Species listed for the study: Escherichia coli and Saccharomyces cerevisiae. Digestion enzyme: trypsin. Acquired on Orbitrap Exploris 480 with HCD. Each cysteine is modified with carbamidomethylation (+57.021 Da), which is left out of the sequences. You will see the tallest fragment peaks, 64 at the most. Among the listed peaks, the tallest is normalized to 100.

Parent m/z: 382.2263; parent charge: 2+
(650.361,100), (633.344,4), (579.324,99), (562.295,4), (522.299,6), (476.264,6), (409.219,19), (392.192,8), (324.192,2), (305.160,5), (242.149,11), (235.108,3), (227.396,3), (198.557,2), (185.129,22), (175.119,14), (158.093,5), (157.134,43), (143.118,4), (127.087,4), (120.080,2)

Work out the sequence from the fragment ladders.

A neutral mass of 762.438 Da follows from the precursor at m/z 382.2263 with charge 2+.

Here is the y series, read from the C-terminus and starting from water plus a proton (19.018):
y1 175.119: +156.101 = R
y3 409.219: +234.100 = possibly A + Y, or F + S, or H + P (order not shown)
y4 522.299: +113.080 = L/I
y5 579.324: +57.025 = G
y6 650.361: +71.037 = A
Remaining mass between the last y ion and MH+: 113.08 = L/I

b series read N-terminus first; origin at a proton (1.007):
b2 185.129: +184.122 = possibly A + L/I (order not shown)
b3 242.149: +57.020 = G

So far the sequence reads LAGL[234.100]R, with masses in place of the unread parts. Read L as L or I.

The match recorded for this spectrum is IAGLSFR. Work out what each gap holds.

SF accounts for the 234.100 gap (calc. 234.100).
Whole peptide: calculated 762.439 Da, measured 762.438.

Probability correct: 99%
Marked peaks: {"y1": 175.119, "y3": 409.219, "y4": 522.299, "y5": 579.324, "y6": 650.361, "b2": 185.129, "b3": 242.149, "y1-17": 158.093, "y2-17": 305.160, "y3-17": 392.192, "y5-17": 562.295, "a2": 157.134, "int(SF)": 235.108, "Imm-F": 120.080}